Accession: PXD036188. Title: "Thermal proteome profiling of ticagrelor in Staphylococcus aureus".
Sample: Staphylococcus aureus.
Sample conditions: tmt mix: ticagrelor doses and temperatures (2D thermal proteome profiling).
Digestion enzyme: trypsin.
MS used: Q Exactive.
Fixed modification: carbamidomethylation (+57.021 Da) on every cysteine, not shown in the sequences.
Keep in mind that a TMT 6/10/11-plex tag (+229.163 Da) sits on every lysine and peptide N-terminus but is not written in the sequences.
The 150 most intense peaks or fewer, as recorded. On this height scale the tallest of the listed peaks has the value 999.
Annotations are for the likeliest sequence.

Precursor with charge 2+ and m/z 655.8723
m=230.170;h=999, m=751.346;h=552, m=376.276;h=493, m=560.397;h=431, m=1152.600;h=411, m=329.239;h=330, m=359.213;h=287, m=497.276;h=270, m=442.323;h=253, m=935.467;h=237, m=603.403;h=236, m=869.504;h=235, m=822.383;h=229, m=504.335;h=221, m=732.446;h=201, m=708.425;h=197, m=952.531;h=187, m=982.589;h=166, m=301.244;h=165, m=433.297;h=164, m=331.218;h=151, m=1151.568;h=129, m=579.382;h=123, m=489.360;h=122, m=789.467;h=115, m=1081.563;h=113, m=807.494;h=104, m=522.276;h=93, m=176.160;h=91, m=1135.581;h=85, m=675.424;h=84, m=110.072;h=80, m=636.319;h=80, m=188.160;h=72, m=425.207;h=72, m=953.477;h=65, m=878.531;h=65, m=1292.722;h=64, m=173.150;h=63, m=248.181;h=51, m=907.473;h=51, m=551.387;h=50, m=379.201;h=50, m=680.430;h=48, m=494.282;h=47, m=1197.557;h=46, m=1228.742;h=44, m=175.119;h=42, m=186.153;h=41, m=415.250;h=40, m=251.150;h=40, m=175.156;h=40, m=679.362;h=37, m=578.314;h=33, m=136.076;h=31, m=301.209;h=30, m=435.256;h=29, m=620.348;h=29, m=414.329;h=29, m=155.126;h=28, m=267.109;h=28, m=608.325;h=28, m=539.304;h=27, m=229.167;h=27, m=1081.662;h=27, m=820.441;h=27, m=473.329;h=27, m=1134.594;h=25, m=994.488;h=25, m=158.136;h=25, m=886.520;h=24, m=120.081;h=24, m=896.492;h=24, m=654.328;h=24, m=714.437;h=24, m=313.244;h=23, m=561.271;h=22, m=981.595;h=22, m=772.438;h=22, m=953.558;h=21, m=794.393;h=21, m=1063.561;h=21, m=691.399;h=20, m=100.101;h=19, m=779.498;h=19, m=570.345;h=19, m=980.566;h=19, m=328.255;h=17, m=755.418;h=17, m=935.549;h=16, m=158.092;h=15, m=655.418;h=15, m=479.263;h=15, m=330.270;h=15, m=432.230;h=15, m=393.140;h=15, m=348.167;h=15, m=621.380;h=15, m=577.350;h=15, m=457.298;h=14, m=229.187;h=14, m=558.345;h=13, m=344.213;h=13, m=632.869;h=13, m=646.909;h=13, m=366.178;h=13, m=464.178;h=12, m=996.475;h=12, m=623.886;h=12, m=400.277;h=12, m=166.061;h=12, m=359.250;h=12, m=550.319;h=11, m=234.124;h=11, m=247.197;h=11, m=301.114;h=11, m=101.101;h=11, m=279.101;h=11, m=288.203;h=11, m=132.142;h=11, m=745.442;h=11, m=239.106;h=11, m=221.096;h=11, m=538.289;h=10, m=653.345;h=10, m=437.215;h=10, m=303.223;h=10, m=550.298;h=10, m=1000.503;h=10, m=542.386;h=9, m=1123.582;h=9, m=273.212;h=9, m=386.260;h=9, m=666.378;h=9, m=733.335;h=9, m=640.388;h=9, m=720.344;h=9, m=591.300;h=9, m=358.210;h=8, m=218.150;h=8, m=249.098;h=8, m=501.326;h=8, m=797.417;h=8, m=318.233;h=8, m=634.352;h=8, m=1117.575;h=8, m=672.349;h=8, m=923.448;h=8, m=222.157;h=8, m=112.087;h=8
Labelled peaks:
- y_1, 376.276
- y_2, 489.360
- y_3, 560.397
- y_4, 675.424
- y_5, 789.467
- y_6, 952.531
- b_1, 359.213
- b_2, 522.276
- b_3, 636.319
- b_4, 751.346
- b_5, 822.383
- b_6, 935.467
- y_1-NH3, 359.250
- y_3-H2O, 542.386
- y_5-NH3, 772.438
- b_4-H2O, 733.335
- a_1, 331.218
- a_2, 494.282
- a_3, 608.325
- a_5, 794.393
- a_6, 907.473
- internal-NDA, 301.114
- internal-YND, 393.140
- internal-YNDA, 464.178
- imm. Y, 136.076
- intact tag, 230.170
Candidate sequences:
1) EYNDALK [0.99]
Mods: only the fixed ones | Calculated monoisotopic mass: 1309.7284 Da | Precursor error: +1.3 ppm | Matched intensity: 42% | Bonds covered: 6 of 6 | Measured neutral mass: 1309.730 Da | Stretches of unproven order: none